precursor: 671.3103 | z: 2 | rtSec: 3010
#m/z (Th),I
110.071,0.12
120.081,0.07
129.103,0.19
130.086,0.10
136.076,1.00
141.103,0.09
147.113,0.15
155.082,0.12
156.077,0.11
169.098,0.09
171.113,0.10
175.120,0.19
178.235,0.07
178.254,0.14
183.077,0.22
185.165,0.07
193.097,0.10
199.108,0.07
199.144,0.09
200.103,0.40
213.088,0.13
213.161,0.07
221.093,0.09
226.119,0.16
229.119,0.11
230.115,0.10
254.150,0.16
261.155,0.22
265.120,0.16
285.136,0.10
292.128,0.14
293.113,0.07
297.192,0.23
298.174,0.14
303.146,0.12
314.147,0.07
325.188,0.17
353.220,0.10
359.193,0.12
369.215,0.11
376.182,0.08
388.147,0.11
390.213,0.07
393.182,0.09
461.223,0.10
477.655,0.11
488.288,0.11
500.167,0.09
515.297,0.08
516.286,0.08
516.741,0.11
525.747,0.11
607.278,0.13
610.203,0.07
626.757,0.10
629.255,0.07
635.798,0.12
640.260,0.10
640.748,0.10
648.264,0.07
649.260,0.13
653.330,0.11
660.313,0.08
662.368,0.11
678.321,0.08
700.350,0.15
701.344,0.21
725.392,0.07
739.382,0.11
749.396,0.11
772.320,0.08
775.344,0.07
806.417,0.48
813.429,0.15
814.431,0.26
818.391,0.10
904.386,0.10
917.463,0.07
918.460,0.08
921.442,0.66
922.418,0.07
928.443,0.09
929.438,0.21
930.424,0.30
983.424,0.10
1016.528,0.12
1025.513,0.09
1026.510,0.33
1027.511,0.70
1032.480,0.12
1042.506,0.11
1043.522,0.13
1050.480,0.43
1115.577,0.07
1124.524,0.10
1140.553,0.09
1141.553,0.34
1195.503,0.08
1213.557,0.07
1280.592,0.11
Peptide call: AGYEDGSFRPDK
Probability: 0.99
Mods: none
Calculated monoisotopic mass: 1340.5997 Da
Share of listed intensity explained: 31%
Bonds covered: 10 of 11
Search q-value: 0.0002
Measured neutral mass: 1340.606 Da
Cleavage: one end was not made by the enzyme
Fragment assignments: 120.081: imm(F); 129.103: y1-H2O; 130.086: y1-NH3; 136.076: imm(Y); 147.113: y1; 292.128: b3; 359.193: y3; 461.223: y8++; 515.297: y4; 516.741: y9-H2O++; 525.747: y9++; 607.278: y10++; 635.798: y11++; 662.368: y5; 749.396: y6; 806.417: y7; 921.442: y8; 983.424: b9; 1032.480: y9-H2O; 1050.480: y9; 1195.503: b11; 1213.557: y10

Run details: Derived from Moorella thermoacetica ATCC 39073. Sample conditions: strain: ATCC 39073. The digest was prepared with trypsin. Mass spectrometer Orbitrap Fusion Lumos, fragmentation HCD.